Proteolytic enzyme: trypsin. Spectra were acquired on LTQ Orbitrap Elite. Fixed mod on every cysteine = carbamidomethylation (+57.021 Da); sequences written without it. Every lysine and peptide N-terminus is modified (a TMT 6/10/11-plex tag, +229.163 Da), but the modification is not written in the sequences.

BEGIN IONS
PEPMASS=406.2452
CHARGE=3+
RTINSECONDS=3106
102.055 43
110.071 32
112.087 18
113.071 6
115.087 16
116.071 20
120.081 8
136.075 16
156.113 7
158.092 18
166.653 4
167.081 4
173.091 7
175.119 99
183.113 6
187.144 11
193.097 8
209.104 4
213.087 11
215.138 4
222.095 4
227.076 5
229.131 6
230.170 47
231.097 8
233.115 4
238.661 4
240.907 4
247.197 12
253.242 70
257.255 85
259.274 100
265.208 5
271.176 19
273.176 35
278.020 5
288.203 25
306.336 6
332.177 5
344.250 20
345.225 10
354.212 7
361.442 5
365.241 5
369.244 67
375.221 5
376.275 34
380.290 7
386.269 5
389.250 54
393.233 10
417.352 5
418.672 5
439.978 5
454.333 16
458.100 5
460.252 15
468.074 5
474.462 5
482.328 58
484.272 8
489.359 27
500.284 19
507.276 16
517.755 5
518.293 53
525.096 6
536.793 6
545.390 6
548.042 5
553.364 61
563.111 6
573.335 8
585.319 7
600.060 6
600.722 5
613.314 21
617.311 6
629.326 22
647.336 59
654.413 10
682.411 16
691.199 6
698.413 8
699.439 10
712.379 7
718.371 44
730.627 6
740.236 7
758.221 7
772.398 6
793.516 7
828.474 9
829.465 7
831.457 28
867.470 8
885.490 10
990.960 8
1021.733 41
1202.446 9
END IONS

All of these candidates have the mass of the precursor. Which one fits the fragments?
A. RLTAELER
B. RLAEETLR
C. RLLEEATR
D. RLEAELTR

Answer: B, RLAEETLR.

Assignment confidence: confident, 99%
Assigned peaks: immonium E at 102.055, immonium R-NH3 at 112.087, y_1-NH3 at 158.092, y_1 at 175.119, whole tag at 230.170, y_2-NH3 at 271.176, y_2 at 288.203, b_1 at 386.269, y_3 at 389.250, b_2-NH3 at 482.328, y_4-H2O at 500.284, y_4 at 518.293, b_3-NH3 at 553.364, y_5-H2O at 629.326, y_5 at 647.336, b_4-NH3 at 682.411, b_4 at 699.439, y_6 at 718.371, b_5 at 828.474, y_7 at 831.457